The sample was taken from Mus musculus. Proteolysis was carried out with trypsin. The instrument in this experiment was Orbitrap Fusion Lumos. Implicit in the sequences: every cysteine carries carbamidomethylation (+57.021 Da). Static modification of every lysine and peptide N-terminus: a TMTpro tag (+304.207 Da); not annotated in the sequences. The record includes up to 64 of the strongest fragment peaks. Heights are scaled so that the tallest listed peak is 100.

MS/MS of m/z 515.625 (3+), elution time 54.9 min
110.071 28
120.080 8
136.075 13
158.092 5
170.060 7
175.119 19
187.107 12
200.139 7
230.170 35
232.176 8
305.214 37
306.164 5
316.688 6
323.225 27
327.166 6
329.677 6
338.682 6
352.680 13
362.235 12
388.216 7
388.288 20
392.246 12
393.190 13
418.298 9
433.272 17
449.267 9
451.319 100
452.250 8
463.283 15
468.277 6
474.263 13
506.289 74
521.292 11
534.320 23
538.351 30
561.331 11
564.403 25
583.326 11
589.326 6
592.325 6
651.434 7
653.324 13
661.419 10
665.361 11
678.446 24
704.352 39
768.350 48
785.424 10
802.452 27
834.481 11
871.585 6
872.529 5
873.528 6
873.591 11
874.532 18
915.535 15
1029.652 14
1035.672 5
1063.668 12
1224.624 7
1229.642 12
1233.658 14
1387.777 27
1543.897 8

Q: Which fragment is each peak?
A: 451.32 -> y1, 564.40 -> y2, 678.45 -> y3, 362.24 -> b1, 449.27 -> b2, 506.29 -> b3, 653.32 -> b4, 768.35 -> b5, 661.42 -> y3-NH3, 874.53 -> y5-H2O, 589.33 -> b4-CH4SO, 704.35 -> b5-CH4SO, 305.21 -> cleaved tag

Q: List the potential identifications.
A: GSGM[Oxidation]DVNLK
Match probability: 99%

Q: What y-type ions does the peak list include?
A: y1, y2 and y3.

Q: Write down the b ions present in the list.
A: b1, b2, b3, b4 and b5.

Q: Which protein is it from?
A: AHNAK nucleoprotein (Ahnak, E9Q616), residues 5215 to 5223.

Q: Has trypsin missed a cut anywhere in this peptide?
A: Count: 0.